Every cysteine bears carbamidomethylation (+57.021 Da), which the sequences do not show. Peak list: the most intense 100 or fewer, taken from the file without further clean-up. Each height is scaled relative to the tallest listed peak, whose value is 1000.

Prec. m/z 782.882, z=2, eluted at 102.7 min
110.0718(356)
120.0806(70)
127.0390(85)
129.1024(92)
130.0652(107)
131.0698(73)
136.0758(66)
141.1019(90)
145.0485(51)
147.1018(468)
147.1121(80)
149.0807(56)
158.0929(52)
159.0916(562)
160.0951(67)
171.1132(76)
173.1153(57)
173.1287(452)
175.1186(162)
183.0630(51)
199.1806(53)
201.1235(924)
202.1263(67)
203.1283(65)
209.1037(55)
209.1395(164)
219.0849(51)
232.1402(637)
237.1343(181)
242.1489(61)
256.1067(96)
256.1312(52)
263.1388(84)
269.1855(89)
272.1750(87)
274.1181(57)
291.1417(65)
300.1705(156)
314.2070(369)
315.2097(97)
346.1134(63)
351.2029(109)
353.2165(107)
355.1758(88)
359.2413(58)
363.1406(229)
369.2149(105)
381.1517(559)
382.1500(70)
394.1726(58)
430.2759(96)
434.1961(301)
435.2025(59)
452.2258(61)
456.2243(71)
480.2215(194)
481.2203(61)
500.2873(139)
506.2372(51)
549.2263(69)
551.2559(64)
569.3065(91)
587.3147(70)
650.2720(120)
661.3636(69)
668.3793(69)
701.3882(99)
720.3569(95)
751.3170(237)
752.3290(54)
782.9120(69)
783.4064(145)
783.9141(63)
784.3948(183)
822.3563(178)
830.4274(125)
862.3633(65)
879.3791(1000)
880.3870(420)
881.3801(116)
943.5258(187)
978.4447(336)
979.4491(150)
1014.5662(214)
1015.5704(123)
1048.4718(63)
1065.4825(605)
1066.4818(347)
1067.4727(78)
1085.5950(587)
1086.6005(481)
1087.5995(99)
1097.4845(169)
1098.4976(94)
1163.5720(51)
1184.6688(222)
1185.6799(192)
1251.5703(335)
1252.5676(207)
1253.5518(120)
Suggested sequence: SLIWSVGATTDSDGR
Assignment confidence: confident
Could also be: n/a
Chemical formula: C66H105N19O25
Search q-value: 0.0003
Protein: Dynein axonemal heavy chain 7 (CHLRE_05g244250v5, A0A2K3DSC5)
Protein's organism: Chlamydomonas reinhardtii
Observed mass: 1563.749 Da
Order taken from the database: S1-L2, S12-D13
Labelled peaks: 175.1186 -> y1 +R, 232.1402 -> y2 +G, 434.1961 -> y4 +SD, 549.2263 -> y5 +D, 650.2720 -> y6 +T, 751.3170 -> y7 +T, 822.3563 -> y8 +A, 879.3791 -> y9 +G, 978.4447 -> y10 +V, 1065.4825 -> y11 +S, 1251.5703 -> y12 +W, 201.1235 -> b2 +SL, 314.2070 -> b3 +I, 500.2873 -> b4 +W, 587.3147 -> b5 +S, 158.0929 -> y1-NH3, 862.3633 -> y9-NH3, 569.3065 -> b5-H2O, 668.3793 -> b6-H2O, 173.1287 -> a2, 256.1067 -> internal WS-H2O, 272.1750 -> internal IW-CO, 274.1181 -> internal WS, 300.1705 -> internal IW, 159.0916 -> W immonium, 160.0951 -> W immonium M+1, 202.1263 -> b2 M+1, 315.2097 -> b3 M+1, 435.2025 -> y4 M+1, 880.3870 -> y9 M+1, 979.4491 -> y10 M+1, 1066.4818 -> y11 M+1, 1252.5676 -> y12 M+1

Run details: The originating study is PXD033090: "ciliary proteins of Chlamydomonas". Source species: Chlamydomonas reinhardtii. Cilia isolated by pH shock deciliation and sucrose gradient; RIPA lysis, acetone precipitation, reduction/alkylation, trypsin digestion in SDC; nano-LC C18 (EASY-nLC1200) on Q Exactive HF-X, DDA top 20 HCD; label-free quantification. Experimental condition: strain: 21gr (CC-1690, mt+); genotype: wild type; material: cilia. Protein cleavage by trypsin. Precursor fragmentation: HCD.